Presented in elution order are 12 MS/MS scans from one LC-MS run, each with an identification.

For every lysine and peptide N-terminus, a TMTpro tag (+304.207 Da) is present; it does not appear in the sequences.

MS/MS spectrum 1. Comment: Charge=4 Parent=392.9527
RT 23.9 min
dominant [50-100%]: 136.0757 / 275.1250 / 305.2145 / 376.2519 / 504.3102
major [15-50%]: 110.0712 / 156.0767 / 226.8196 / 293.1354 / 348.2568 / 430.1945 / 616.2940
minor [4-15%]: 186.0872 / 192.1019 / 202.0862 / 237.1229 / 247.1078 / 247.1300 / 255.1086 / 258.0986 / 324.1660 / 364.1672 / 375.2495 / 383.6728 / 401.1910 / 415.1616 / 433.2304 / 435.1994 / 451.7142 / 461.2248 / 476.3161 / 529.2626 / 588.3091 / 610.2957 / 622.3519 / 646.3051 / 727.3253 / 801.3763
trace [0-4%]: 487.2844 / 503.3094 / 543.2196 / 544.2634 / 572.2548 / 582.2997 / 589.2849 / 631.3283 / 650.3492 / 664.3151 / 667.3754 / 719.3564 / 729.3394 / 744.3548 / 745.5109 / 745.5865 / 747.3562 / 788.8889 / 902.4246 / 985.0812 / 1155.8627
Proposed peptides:
  AQYTGQSVHHH | 99%
Fragment annotation: 110.0712 is Imm-H; 136.0757 is Imm-Y; 156.0767 is y1; 186.0872 is GQ internal; 275.1250 is y2-18; 293.1354 is y2; 305.2145 is tag ion; 324.1660 is SVH internal; 348.2568 is a1; 364.1672 is y6-17^2; 376.2519 is b1; 401.1910 is y7^2; 430.1945 is y3; 451.7142 is y8^2; 461.2248 is SVHH internal; 476.3161 is a2; 487.2844 is b2-17; 504.3102 is b2; 529.2626 is y4; 616.2940 is y5; 650.3492 is b3-17; 667.3754 is b3; 727.3253 is y6-17; 744.3548 is y6; 801.3763 is y7; 902.4246 is y8

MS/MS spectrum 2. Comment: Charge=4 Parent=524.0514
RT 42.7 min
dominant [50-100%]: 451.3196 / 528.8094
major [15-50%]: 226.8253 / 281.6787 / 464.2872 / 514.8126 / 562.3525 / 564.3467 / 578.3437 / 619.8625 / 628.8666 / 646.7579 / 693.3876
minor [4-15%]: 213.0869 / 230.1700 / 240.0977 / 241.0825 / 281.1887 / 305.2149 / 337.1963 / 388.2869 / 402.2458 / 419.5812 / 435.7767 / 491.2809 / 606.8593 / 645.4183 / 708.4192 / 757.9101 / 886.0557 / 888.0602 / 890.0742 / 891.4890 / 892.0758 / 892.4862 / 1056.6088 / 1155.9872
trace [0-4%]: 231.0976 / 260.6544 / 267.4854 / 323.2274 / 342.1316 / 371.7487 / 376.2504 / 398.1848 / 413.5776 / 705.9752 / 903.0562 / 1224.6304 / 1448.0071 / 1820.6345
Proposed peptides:
  ARPIQGEVTEEQK | 99%
Fragment annotation: 213.0869 is TE-18 internal; 231.0976 is TE internal; 281.6787 is y2-17^2; 305.2149 is tag ion; 371.7487 is b4^2; 376.2504 is b1; 435.7767 is b5^2; 451.3196 is y1; 464.2872 is b6^2; 528.8094 is b7^2; 562.3525 is y2-17; 578.3437 is b8^2; 619.8625 is b9-18^2; 628.8666 is b9^2; 693.3876 is b10^2; 708.4192 is y3; 757.9101 is b11^2; 1056.6088 is b7

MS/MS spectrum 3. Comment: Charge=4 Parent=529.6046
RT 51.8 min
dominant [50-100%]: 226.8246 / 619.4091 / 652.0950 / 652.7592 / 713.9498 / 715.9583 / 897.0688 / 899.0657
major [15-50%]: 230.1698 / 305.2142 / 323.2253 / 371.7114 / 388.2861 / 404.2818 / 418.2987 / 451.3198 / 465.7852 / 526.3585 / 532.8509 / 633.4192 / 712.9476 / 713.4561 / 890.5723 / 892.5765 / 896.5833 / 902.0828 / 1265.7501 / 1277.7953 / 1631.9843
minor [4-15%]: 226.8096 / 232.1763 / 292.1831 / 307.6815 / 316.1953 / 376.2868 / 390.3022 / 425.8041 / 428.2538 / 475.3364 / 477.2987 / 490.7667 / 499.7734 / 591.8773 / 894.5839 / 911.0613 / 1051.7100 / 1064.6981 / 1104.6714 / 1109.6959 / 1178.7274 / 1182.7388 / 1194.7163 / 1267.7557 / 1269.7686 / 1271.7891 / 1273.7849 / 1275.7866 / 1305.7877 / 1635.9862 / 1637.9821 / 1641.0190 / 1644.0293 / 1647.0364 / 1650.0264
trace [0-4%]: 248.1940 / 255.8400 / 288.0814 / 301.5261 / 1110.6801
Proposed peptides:
  IKVDKPAK | 99%
Fragment annotation: 305.2142 is tag ion; 390.3022 is a1; 418.2987 is b1; 425.8041 is b2^2; 451.3198 is y1; 475.3364 is b3^2; 526.3585 is y4^2; 532.8509 is b4^2; 619.4091 is y3; 1051.7100 is y4; 1064.6981 is b4

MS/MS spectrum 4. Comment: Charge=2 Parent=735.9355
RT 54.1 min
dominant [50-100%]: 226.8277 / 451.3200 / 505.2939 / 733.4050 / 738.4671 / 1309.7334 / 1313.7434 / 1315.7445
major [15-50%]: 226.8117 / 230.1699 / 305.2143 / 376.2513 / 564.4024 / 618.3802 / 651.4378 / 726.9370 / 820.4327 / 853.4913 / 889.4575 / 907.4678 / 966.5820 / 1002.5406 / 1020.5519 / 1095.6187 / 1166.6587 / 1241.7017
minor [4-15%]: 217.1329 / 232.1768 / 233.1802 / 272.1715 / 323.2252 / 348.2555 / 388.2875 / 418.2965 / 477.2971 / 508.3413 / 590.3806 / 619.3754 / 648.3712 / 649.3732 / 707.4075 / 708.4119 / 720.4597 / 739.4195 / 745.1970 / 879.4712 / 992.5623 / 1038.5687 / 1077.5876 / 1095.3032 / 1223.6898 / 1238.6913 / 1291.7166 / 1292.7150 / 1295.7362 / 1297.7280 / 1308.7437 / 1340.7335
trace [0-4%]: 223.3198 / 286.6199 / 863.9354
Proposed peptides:
  AEIDSSIK | 99%
Fragment annotation: 305.2143 is tag ion; 348.2555 is a1; 376.2513 is b1; 451.3200 is y1; 477.2971 is a2; 505.2939 is b2; 564.4024 is y2; 590.3806 is a3; 618.3802 is b3; 651.4378 is y3; 720.4597 is y4-18; 726.9370 is prec-18^2; 733.4050 is b4; 738.4671 is y4; 820.4327 is b5; 853.4913 is y5; 879.4712 is a6; 889.4575 is b6-18; 907.4678 is b6; 966.5820 is y6; 992.5623 is a7; 1002.5406 is b7-18; 1020.5519 is b7; 1095.6187 is y7

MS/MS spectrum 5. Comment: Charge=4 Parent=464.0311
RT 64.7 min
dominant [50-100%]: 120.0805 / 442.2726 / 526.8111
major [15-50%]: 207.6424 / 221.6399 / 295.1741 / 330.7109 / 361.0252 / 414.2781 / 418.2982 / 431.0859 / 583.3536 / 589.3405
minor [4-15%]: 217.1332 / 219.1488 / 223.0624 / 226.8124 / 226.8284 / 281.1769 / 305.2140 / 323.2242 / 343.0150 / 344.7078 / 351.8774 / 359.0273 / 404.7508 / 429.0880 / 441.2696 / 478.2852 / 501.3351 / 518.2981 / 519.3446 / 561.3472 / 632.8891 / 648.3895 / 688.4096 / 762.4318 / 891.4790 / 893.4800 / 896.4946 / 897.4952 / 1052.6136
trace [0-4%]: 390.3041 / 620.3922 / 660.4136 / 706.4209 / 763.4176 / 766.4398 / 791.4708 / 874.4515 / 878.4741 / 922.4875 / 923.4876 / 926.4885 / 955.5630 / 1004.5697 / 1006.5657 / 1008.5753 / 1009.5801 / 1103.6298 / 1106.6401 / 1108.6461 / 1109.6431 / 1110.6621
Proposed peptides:
  HFVIPFSNKR | 99%
Fragment annotation: 120.0805 is Imm-F; 221.6399 is b1^2; 295.1741 is b2^2; 305.2140 is tag ion; 344.7078 is b3^2; 404.7508 is y4^2; 414.2781 is a1; 442.2726 is b1; 478.2852 is y5^2; 518.2981 is y6-17^2; 526.8111 is y6^2; 561.3472 is a2; 583.3536 is y7^2; 589.3405 is b2; 632.8891 is y8^2; 660.4136 is a3; 688.4096 is b3; 706.4209 is y9^2; 791.4708 is y4-17; 955.5630 is y5; 1052.6136 is y6

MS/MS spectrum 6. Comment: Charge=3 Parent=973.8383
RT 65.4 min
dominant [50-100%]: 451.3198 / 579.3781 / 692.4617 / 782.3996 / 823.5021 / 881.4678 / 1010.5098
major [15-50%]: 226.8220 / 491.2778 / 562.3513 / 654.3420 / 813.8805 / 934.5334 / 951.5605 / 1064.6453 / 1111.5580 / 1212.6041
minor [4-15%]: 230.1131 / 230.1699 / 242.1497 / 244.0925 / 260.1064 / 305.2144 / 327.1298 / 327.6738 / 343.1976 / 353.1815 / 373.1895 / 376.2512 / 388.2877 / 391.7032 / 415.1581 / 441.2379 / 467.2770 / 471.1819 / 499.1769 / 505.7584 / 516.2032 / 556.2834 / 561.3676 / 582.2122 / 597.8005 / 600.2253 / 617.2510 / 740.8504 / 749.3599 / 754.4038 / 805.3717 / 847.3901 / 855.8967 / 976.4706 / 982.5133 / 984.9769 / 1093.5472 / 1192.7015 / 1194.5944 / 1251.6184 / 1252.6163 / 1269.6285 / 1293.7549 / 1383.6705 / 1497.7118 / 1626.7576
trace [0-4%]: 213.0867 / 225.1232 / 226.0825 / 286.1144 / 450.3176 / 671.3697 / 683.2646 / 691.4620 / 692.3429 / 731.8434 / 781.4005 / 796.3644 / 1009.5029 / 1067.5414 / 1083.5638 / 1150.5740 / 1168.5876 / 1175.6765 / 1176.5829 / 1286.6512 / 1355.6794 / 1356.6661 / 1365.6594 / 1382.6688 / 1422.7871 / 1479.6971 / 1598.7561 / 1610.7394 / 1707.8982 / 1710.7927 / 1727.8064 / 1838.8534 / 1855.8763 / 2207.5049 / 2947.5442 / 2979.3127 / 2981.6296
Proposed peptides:
  ADYQVETTGNNETQLQMIQK | 99%
Fragment annotation: 226.0825 is NE-18 internal; 230.1131 is TQ internal; 242.1497 is QL internal; 244.0925 is NE internal; 260.1064 is QM internal; 286.1144 is GNN internal; 305.2144 is tag ion; 343.1976 is TQL internal; 373.1895 is LQM internal; 376.2512 is b1; 415.1581 is GNNE internal; 451.3198 is y1; 491.2778 is b2; 561.3676 is y2-18; 562.3513 is y2-17; 579.3781 is y2; 654.3420 is b3; 692.4617 is y3; 754.4038 is a4; 782.3996 is b4; 823.5021 is y4; 881.4678 is b5; 934.5334 is y5-17; 951.5605 is y5; 982.5133 is a6; 1010.5098 is b6; 1064.6453 is y6; 1083.5638 is a7; 1093.5472 is b7-18; 1111.5580 is b7; 1175.6765 is y7-17; 1192.7015 is y7; 1194.5944 is b8-18; 1212.6041 is b8; 1251.6184 is b9-18; 1252.6163 is b9-18 iso1; 1269.6285 is b9; 1293.7549 is y8; 1355.6794 is a10; 1365.6594 is b10-18; 1383.6705 is b10; 1422.7871 is y9; 1479.6971 is b11-18; 1497.7118 is b11; 1598.7561 is a12; 1626.7576 is b12; 1707.8982 is y12; 1727.8064 is b13; 1855.8763 is b14

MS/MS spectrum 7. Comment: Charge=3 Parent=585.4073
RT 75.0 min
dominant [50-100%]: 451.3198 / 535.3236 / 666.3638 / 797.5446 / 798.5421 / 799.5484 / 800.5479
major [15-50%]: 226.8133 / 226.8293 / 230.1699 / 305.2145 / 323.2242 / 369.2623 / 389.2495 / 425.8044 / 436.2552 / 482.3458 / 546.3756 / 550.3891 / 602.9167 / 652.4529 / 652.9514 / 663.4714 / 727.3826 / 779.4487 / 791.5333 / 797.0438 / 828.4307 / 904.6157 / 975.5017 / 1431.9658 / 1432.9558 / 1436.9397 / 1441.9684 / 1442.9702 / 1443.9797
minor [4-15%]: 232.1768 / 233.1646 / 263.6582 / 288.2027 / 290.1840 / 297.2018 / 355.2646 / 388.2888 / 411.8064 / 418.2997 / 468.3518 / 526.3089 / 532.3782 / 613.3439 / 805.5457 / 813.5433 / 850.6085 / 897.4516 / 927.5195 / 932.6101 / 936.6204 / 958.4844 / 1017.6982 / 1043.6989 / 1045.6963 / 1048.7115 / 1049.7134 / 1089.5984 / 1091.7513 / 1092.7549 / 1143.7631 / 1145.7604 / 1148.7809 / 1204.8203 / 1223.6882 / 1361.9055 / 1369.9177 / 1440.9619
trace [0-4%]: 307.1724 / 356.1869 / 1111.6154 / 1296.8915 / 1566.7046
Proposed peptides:
  KLLQLVK | 99%
Fragment annotation: 305.2145 is tag ion; 369.2623 is b1^2; 425.8044 is b2^2; 451.3198 is y1; 482.3458 is b3^2; 532.3782 is y2-18; 546.3756 is b4^2; 550.3891 is y2; 602.9167 is b5^2; 652.4529 is b6^2; 652.9514 is b6^2 iso1; 663.4714 is y3; 791.5333 is y4; 850.6085 is b2; 904.6157 is y5; 1017.6982 is y6; 1091.7513 is b4; 1092.7549 is b4 iso1; 1204.8203 is b5
Further peaks fit a co-eluting peptide: MVMLFTNSHTIR, charge 3, m/z 585.32; its peaks: 288.2027 is y2; 389.2495 is y3; 526.3089 is y4; 535.3236 is b2; 613.3439 is y5; 666.3638 is b3; 727.3826 is y6; 779.4487 is b4; 828.4307 is y7; 975.5017 is y8

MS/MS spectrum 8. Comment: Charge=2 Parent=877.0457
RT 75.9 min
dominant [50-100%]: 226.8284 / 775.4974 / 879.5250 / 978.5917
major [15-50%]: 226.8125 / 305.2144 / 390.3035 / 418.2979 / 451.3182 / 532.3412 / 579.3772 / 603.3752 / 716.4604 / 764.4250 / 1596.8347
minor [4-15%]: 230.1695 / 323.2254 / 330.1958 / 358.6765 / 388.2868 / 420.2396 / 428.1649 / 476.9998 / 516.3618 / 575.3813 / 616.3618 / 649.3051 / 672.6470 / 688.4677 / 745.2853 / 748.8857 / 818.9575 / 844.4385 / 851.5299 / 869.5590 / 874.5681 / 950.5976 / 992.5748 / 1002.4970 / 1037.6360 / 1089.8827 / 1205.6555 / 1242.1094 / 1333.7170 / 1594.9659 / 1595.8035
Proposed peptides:
  INALYVPVQK | 99%
Fragment annotation: 305.2144 is tag ion; 390.3035 is a1; 418.2979 is b1; 451.3182 is y1; 532.3412 is b2; 575.3813 is a3; 579.3772 is y2; 603.3752 is b3; 688.4677 is a4; 716.4604 is b4; 775.4974 is y4; 851.5299 is a5; 874.5681 is y5; 879.5250 is b5; 950.5976 is a6; 978.5917 is b6; 1037.6360 is y6

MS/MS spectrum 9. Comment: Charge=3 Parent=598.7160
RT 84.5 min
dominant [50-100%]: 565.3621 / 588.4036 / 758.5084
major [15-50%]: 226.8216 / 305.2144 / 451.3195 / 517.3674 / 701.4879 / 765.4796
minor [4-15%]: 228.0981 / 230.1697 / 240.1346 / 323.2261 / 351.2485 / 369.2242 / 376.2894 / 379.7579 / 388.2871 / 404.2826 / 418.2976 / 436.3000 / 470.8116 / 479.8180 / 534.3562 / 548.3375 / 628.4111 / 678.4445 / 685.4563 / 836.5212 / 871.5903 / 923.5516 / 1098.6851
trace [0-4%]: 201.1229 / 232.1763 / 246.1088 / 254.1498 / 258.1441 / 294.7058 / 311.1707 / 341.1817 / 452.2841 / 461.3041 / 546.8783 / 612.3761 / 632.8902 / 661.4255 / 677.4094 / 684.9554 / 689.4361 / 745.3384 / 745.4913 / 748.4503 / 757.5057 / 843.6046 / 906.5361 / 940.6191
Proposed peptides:
  VLALGISASLNK | 99%
Fragment annotation: 201.1229 is IS internal; 228.0981 is SAS-18 internal; 240.1346 is GIS-18 internal; 246.1088 is SAS internal; 258.1441 is GIS internal; 305.2144 is tag ion; 376.2894 is a1; 404.2826 is b1; 451.3195 is y1; 517.3674 is b2; 548.3375 is y2-17; 565.3621 is y2; 588.4036 is b3; 661.4255 is y3-17; 678.4445 is y3; 701.4879 is b4; 748.4503 is y4-17; 758.5084 is b5; 765.4796 is y4; 836.5212 is y5; 871.5903 is b6; 923.5516 is y6; 940.6191 is b7-18; 1098.6851 is b9-18

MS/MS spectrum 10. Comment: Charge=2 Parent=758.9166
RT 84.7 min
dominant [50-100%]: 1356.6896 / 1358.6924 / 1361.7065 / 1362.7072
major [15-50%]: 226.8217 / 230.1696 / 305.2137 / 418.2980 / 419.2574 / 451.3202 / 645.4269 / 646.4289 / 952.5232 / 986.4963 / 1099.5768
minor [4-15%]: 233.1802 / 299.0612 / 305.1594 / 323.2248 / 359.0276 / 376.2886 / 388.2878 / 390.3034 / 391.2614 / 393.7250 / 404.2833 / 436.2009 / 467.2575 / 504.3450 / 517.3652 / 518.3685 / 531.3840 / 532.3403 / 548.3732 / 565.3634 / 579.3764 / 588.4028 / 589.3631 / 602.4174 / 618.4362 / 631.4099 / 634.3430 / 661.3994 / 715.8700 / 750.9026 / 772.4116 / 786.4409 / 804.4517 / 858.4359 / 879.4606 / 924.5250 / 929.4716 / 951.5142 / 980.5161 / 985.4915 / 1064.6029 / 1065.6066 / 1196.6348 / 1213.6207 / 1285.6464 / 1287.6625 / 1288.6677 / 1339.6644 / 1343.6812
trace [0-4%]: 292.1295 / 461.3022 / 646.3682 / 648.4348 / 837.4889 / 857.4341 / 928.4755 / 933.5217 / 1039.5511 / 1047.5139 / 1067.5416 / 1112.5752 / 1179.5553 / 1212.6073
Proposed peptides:
  NLGAGSFLMFR | 90%
Fragment annotation: 305.1594 is y2-17; 305.2137 is tag ion; 391.2614 is a1; 419.2574 is b1; 436.2009 is y3-17; 504.3450 is a2; 532.3403 is b2; 589.3631 is b3; 786.4409 is b6-18; 804.4517 is b6; 857.4341 is y7; 928.4755 is y8; 951.5142 is b7; 985.4915 is y9; 1064.6029 is b8; 1065.6066 is b8 iso1

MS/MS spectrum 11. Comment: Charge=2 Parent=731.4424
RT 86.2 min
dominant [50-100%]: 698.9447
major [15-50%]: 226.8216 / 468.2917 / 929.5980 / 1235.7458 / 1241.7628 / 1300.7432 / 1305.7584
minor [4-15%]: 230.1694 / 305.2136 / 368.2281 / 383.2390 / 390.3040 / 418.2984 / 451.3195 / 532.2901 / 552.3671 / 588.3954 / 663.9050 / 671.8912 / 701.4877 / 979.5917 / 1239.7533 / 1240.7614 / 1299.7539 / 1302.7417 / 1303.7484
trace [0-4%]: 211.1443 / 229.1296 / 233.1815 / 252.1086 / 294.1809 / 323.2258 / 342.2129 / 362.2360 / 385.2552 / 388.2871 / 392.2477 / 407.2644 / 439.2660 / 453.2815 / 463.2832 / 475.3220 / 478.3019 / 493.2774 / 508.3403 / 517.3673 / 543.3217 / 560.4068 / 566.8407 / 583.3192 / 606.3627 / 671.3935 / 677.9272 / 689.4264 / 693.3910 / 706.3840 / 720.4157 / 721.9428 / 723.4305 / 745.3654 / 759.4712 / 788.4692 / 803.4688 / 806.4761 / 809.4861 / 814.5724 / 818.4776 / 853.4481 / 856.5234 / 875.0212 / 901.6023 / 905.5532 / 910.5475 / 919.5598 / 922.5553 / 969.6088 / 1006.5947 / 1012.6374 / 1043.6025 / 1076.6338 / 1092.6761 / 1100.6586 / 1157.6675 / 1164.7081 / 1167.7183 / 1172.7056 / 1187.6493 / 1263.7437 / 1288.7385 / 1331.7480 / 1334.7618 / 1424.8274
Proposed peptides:
  GMISILSPLAR | 90%
Fragment annotation: 229.1296 is y2-17; 305.2136 is tag ion; 342.2129 is y3-17; 362.2360 is b1; 385.2552 is y7^2; 439.2660 is y4-17; 493.2774 is b2; 543.3217 is y5; 606.3627 is b3; 693.3910 is b4; 788.4692 is b5-18; 806.4761 is b5; 856.5234 is y8; 919.5598 is b6; 969.6088 is y9; 1006.5947 is b7; 1100.6586 is y10
Further peaks fit a co-eluting peptide: SAWGFGKPPVLAWINHTK, charge 4, m/z 731.18; its peaks: 451.3195 is y1; 463.2832 is b2; 552.3671 is y2; 689.4264 is y3; 706.3840 is b4; 803.4688 is y4; 853.4481 is b5

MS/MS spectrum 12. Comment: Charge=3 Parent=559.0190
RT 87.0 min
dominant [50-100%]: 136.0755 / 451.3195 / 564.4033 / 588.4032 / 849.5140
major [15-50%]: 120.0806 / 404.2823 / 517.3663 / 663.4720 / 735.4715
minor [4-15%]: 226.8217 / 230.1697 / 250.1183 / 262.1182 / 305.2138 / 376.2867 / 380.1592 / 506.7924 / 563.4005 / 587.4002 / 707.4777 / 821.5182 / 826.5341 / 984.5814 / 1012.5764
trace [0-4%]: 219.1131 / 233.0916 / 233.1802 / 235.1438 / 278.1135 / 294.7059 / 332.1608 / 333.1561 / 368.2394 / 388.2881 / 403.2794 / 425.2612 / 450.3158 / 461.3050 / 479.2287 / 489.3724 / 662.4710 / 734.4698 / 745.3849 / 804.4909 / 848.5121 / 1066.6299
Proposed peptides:
  VLAFNYVLK | 99%
Fragment annotation: 120.0806 is Imm-F; 136.0755 is Imm-Y; 219.1131 is AF internal; 250.1183 is NY-28 internal; 262.1182 is FN internal; 278.1135 is NY internal; 305.2138 is tag ion; 333.1561 is AFN internal; 376.2867 is a1; 404.2823 is b1; 451.3195 is y1; 489.3724 is a2; 517.3663 is b2; 564.4033 is y2; 588.4032 is b3; 663.4720 is y3; 707.4777 is a4; 735.4715 is b4; 821.5182 is a5; 826.5341 is y4; 849.5140 is b5; 984.5814 is a6; 1012.5764 is b6

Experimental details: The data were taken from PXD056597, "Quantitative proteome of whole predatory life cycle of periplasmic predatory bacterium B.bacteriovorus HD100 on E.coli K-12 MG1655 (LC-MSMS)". The sample was taken from Bdellovibrio bacteriovorus HD100. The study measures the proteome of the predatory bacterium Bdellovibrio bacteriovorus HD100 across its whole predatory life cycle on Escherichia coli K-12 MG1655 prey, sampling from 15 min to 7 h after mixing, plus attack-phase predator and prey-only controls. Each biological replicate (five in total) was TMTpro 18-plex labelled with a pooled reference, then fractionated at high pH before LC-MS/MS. Sample conditions: strain: HD100 and K-12 MG1655; material: cell pellet; genotype: wild type; medium: Ca/HEPES buffer. The digestion used trypsin. MS/MS acquired on Orbitrap Fusion Lumos.